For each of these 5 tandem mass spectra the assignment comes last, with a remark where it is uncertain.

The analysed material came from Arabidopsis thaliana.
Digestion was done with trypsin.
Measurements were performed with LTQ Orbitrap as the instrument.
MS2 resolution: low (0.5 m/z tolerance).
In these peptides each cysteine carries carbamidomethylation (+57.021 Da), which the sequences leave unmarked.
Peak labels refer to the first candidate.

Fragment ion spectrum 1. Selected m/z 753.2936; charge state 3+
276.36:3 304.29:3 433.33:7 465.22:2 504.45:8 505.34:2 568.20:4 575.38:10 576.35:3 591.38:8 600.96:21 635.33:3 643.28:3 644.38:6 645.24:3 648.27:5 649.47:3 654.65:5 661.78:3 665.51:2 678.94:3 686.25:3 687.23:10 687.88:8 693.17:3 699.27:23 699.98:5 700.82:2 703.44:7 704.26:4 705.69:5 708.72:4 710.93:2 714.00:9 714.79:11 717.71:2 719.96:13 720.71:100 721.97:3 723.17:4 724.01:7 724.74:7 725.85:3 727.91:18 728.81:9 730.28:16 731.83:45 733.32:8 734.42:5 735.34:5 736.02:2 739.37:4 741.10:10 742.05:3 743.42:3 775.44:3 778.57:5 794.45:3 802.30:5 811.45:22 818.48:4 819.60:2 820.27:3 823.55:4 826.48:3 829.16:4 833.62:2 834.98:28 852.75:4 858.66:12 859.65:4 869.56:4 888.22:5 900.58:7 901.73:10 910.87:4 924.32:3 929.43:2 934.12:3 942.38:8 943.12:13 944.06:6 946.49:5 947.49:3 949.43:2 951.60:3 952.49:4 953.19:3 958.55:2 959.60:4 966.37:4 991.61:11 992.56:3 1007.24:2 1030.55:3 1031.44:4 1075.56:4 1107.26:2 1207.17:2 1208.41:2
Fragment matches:
* 775.44 = y_8
* 946.49 = y_11 +GGG
* 991.61 = b_20^2
* 648.27 = b_6-H3PO4
* 942.38 = b_20-H3PO4^2
* 720.71 = precursor-H3PO4^3
* 947.49 = y_11 isotope
Shortlist: {"SRS(ph)YGDMTEM(ox)GGGGGGGGRDEK at M+1": "25%", "S(ph)RSYGDMTEM(ox)GGGGGGGGRDEK at M+1": "20%", "SRSYGDMT(ph)EM(ox)GGGGGGGGRDEK at M+1": "10%"}

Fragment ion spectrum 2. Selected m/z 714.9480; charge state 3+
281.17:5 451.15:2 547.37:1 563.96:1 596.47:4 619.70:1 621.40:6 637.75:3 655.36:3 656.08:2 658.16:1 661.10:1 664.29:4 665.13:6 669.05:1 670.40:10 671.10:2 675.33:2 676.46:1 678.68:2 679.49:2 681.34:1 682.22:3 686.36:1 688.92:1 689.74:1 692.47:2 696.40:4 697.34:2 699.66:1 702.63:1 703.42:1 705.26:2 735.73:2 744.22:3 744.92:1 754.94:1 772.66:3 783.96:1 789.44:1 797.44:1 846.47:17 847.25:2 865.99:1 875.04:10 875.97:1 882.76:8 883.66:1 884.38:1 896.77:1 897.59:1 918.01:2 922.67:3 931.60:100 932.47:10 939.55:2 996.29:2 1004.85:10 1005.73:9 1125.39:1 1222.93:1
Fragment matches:
* 846.47 = y_8
* 696.40 = y_15^2
* 682.22 = precursor-H3PO4^3
Shortlist: {"S(ph)YGDM(ox)TEMGGGGGGGGRDEKK at M+1": "30%", "SYGDM(ox)T(ph)EMGGGGGGGGRDEKK at M+1": "20%", "SYGDMT(ph)EM(ox)GGGGGGGGRDEKK at M+1": "10%"}

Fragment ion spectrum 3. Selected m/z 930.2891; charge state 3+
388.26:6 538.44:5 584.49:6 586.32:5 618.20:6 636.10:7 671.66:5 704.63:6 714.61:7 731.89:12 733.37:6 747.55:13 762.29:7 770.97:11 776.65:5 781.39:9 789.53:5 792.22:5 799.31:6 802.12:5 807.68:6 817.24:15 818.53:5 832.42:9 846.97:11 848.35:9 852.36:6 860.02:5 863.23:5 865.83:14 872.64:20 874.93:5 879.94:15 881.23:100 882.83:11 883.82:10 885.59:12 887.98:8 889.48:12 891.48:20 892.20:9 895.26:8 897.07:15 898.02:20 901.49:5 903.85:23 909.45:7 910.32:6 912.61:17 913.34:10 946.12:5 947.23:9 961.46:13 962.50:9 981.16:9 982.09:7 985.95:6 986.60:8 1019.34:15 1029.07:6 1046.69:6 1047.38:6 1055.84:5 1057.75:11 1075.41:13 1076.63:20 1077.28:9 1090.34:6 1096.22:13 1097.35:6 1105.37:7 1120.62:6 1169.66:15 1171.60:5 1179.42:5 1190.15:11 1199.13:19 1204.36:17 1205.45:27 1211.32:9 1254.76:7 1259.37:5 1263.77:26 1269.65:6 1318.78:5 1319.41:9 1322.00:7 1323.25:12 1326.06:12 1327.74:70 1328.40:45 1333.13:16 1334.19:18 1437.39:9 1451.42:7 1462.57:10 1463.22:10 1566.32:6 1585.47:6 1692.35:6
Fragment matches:
* 636.10 = y_5
* 981.16 = y_8 +DDD
* 1096.22 = y_9 +D
* 1211.32 = y_10 +D
* 1326.06 = y_11 +D
* 817.24 = b_8
* 946.12 = b_9 +E
* 1075.41 = b_10 +E
* 1204.36 = b_11 +E
* 1462.57 = b_13 +EE
* 731.89 = b_13^2
* 1692.35 = b_15 +DD
* 846.97 = b_15^2
* 1019.34 = b_18^2 +DDD
* 1076.63 = b_19^2 +D
* 1199.13 = b_21^2 +DE
* 1263.77 = b_22^2 +E
* 1327.74 = b_23^2 +E
* 618.20 = y_5-H2O
* 799.31 = b_8-H2O
* 895.26 = b_16-H2O^2
* 1097.35 = y_9 isotope
Shortlist: {"EAAGDDEEEEEEEDDDDDDDEEED at M+1": "90%"}

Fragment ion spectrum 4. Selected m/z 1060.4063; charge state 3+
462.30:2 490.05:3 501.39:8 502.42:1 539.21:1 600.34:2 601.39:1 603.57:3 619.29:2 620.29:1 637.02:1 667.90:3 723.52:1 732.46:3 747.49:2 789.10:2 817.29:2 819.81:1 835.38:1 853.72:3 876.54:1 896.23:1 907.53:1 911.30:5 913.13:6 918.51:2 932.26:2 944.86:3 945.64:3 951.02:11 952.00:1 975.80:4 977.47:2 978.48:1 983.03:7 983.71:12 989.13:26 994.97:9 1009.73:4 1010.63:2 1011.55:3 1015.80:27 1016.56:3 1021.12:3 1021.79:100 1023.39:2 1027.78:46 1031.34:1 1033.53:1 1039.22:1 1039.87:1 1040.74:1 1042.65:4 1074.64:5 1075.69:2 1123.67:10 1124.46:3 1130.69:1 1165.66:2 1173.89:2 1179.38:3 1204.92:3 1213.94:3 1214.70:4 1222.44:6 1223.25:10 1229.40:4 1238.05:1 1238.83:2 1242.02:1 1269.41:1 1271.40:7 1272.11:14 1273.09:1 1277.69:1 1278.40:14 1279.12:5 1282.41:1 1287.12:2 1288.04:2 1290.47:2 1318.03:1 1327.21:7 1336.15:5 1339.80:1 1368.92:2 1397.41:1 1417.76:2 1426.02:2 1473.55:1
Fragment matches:
* 501.39 = y_4
* 600.34 = y_5 +V
* 667.90 = y_11^2
* 732.46 = y_12^2 +E
* 789.10 = y_13^2 +L
* 1123.67 = y_18^2
* 1271.40 = y_20^2 +S(ph)E
* 1336.15 = y_21^2 +E
* 983.71 = y_24^3 +GGY
* 1229.40 = b_10
* 1074.64 = y_18-H3PO4^2
* 1222.44 = y_20-H3PO4^2
* 1287.12 = y_21-H3PO4^2
* 951.02 = y_24-H3PO4^3
* 619.29 = b_6-H2O
* 1027.78 = precursor-H3PO4^3
* 502.42 = y_4 isotope
* 620.29 = b_6-H2O isotope
Shortlist: {"ETGGYES(ph)ES(ph)EEDELEEEAEEFVPEKK at M+1": "99%"}

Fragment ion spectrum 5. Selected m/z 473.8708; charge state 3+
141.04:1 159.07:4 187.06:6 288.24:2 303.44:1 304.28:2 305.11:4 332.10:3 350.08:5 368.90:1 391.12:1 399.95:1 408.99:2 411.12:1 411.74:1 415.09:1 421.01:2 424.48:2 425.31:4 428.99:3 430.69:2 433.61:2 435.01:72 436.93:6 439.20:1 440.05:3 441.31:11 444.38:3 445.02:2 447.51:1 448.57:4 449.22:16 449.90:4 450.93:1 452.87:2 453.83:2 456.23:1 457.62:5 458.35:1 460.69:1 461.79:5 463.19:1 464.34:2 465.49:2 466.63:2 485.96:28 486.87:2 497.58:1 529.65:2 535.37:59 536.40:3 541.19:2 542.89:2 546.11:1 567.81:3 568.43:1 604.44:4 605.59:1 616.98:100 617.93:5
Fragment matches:
* 485.96 = y_8^2
* 535.37 = y_9^2 +V
* 616.98 = y_10^2 +Y
* 187.06 = b_2 +DA
* 350.08 = b_3 +Y
* 449.22 = b_4 +V
* 436.93 = y_8-H3PO4^2
* 567.81 = y_10-H3PO4^2
* 332.10 = b_3-H2O
* 159.07 = a_2
* 441.31 = precursor-H3PO4^3
Shortlist: {"DAYVGDEAQS(ph)KR at M+1": "99%"}